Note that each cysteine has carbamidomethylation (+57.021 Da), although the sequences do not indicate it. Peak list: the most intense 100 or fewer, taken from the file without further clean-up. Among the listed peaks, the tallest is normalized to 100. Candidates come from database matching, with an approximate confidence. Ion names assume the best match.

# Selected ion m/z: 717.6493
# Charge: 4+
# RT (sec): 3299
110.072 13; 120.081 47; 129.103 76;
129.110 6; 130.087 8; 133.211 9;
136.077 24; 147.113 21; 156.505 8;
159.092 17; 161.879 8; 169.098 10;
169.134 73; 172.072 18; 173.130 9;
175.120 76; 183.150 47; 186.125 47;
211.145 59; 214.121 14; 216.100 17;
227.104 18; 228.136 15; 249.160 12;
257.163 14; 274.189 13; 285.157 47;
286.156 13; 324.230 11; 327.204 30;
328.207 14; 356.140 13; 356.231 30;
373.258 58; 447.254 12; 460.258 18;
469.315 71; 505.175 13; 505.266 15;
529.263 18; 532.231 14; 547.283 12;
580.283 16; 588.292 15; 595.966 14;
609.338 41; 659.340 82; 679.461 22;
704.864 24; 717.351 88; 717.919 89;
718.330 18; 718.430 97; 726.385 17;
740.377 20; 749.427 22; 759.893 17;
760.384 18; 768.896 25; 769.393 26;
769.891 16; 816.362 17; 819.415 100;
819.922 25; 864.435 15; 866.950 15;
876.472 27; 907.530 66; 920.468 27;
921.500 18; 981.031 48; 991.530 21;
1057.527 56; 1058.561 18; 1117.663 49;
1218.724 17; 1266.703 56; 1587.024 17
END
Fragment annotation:
y1+	175.120
y2+	274.189
y3+	373.258
y6+	726.385
y8+	920.468
y9+	1057.527
y9++	529.263
y12++	704.864
y13++	740.377
y14++	768.896
y15++	819.415
y18++	981.031
b9+	907.530
b11+	1117.663
y2-NH3+	257.163
y3-NH3+	356.231
y14-H2O++	759.893
y14-NH3++	760.384
y16-H2O++	866.950
int AGV	228.136
int LPL	324.230
immonium H	110.072
y14++ 13C	769.393
y14++ 13C2	769.891
y15++ 13C	819.922
Best candidate: (pyro)-QDLVKAGVLPLLTGAITHHGHHTDVVR (confidence 0.90)
Formula: C128H207N39O36; Theoretical neutral mass: 2866.5566 Da; Error: +4.0 ppm; Intensity explained: 34%; Source protein: Armadillo repeat-containing protein 6 (ARMC6, Q6NXE6); Taxon: Homo sapiens; Precursor neutral mass: 2866.568 Da

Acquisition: Sample from Homo sapiens. Enzyme: trypsin. Fragmentation technique: HCD.